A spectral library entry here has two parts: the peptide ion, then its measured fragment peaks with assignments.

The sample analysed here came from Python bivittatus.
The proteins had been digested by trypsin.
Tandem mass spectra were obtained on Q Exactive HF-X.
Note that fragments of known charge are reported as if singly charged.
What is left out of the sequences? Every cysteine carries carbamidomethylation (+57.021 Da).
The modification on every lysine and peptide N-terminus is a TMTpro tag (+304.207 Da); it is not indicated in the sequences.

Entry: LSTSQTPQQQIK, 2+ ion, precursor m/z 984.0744
	[226.12, 44] (int. PQ)
	[230.17, 166]
	[232.18, 39]
	[233.18, 62]
	[305.21, 149] (intact tag)
	[354.18, 60] (int. PQQ)
	[388.29, 29]
	[390.30, 119] (a_1+)
	[418.30, 333] (b_1+)
	[451.32, 513] (y_1+)
	[482.24, 78] (int. PQQQ)
	[505.33, 125] (b_2+)
	[564.40, 229] (y_2+)
	[578.38, 21] (a_3+)
	[588.37, 37] (b_3-H2O+)
	[595.32, 42] (int. PQQQI)
	[606.38, 114] (b_3+)
	[665.42, 22] (a_4+)
	[675.40, 25] (b_4-H2O+)
	[675.44, 41] (y_3-NH3+)
	[692.46, 142] (y_3+)
	[693.41, 99] (b_4+)
	[710.44, 39]
	[741.43, 21]
	[793.47, 50] (a_5+)
	[803.46, 50] (b_5-H2O+)
	[803.50, 36] (y_4-NH3+)
	[816.47, 22]
	[820.52, 113] (y_4+)
	[821.47, 261] (b_5+)
	[878.49, 45]
	[878.53, 32]
	[885.50, 56]
	[889.51, 21]
	[890.51, 55]
	[894.52, 85] (a_6+)
	[904.51, 70] (b_6-H2O+)
	[922.52, 516] (b_6+)
	[931.55, 23] (y_5-NH3+)
	[948.58, 32] (y_5+)
	[975.07, 46] (precursor-H2O++)
	[1028.61, 55] (y_6-NH3+)
	[1045.63, 685] (y_6+)
	[1146.68, 106] (y_7+)
	[1147.62, 69]
	[1257.71, 22] (y_8-NH3+)
	[1274.74, 21] (y_8+)
	[1275.68, 80] (b_9+)
	[1361.78, 49] (y_9+)
	[1403.75, 92] (b_10+)
	[1462.82, 31] (y_10+)
	[1516.83, 84] (b_11+)
	[1549.85, 89] (y_11+)
	[1662.93, 49]
	[1734.97, 27]
	[1737.98, 35]
	[1788.98, 43]
	[1792.00, 74]
	[1795.00, 46]
	[1806.01, 238]
	[1811.02, 489]
	[1923.12, 34]
	[1950.12, 149]
	[1967.14, 1000] (precursor+)
Match confidence: secure

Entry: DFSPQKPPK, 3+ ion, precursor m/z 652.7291
	[110.07, 191]
	[120.08, 31] (immonium F)
	[136.08, 58]
	[159.09, 59]
	[175.12, 91]
	[209.48, 54]
	[230.17, 231]
	[232.18, 60]
	[233.18, 128]
	[305.21, 269] (intact tag)
	[323.23, 168]
	[388.29, 221]
	[420.24, 222] (b_1+)
	[451.32, 394] (y_1+)
	[484.29, 33]
	[485.29, 86]
	[489.30, 30]
	[490.31, 58]
	[517.30, 29]
	[548.37, 263] (y_2+)
	[567.31, 115] (b_2+)
	[589.36, 34]
	[626.35, 45] (a_3+)
	[643.87, 74]
	[645.43, 1000] (y_3+)
	[654.34, 286] (b_3+)
	[658.42, 75] (int. PQK)
	[759.39, 36]
	[851.46, 32] (a_5+)
	[879.45, 137] (b_5+)
	[896.48, 130]
	[917.59, 29]
	[1077.73, 94] (y_4+)
	[1126.60, 42]
	[1129.62, 39]
	[1141.70, 100]
	[1143.61, 147]
	[1146.72, 77]
	[1147.62, 63]
	[1149.64, 44]
	[1150.62, 254]
	[1154.63, 61]
	[1156.64, 182]
	[1240.75, 66]
	[1283.76, 175] (a_6+)
	[1302.84, 201] (y_6+)
	[1311.76, 497] (b_6+)
	[1389.87, 53] (y_7+)
	[1408.81, 39] (b_7+)
	[1536.94, 52] (y_8+)
	[1617.87, 31]
	[1633.90, 44]
	[1635.90, 179]
	[1640.92, 57]
	[1643.93, 36]
	[1644.94, 104]
	[1647.93, 62]
	[1724.00, 31]
	[1727.02, 51]
	[1778.02, 52]
	[1783.03, 85]
	[1795.04, 499]
	[1799.05, 582]
	[1956.17, 606] (precursor+)
Match confidence: secure

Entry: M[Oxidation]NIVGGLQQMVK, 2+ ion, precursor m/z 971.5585
	[110.07, 235]
	[120.08, 64]
	[136.08, 68]
	[138.06, 145]
	[168.07, 45]
	[173.15, 46]
	[175.12, 86]
	[204.09, 50]
	[230.17, 333]
	[232.18, 60]
	[233.18, 143]
	[248.19, 43]
	[276.22, 55]
	[305.21, 352] (intact tag)
	[322.24, 69]
	[323.23, 210]
	[388.25, 91]
	[388.29, 110]
	[418.30, 73]
	[420.24, 47]
	[430.24, 42]
	[451.32, 1000] (y_1+)
	[452.25, 96] (b_1+)
	[502.29, 124] (b_2-CH4SO+)
	[522.36, 116]
	[548.37, 47]
	[550.39, 214] (y_2+)
	[566.29, 123] (b_2+)
	[587.38, 112]
	[615.38, 247] (b_3-CH4SO+)
	[651.38, 96] (a_3+)
	[679.38, 168] (b_3+)
	[681.43, 170] (y_3+)
	[714.45, 268] (b_4-CH4SO+)
	[733.45, 71]
	[771.47, 75] (b_5-CH4SO+)
	[778.45, 196] (b_4+)
	[809.49, 124] (y_4+)
	[828.49, 73] (b_6-CH4SO+)
	[892.49, 51] (b_6+)
	[904.55, 107]
	[937.55, 48] (y_5+)
	[938.55, 59]
	[940.56, 362]
	[1005.57, 90] (b_7+)
	[1069.63, 91] (b_8-CH4SO+)
	[1107.65, 95] (y_7+)
	[1133.63, 83] (b_8+)
	[1164.67, 378] (y_8+)
	[1197.69, 134] (b_9-CH4SO+)
	[1261.69, 73] (b_9+)
	[1263.74, 218] (y_9+)
	[1329.74, 115]
	[1427.80, 91] (b_11-CH4SO+)
	[1700.95, 59]
	[1704.97, 107]
	[1717.98, 367]
	[1721.99, 691]
	[1781.96, 130]
	[1787.00, 182]
	[1861.09, 136]
	[1878.11, 830]
	[1926.09, 52]
	[1943.12, 453]
Match confidence: secure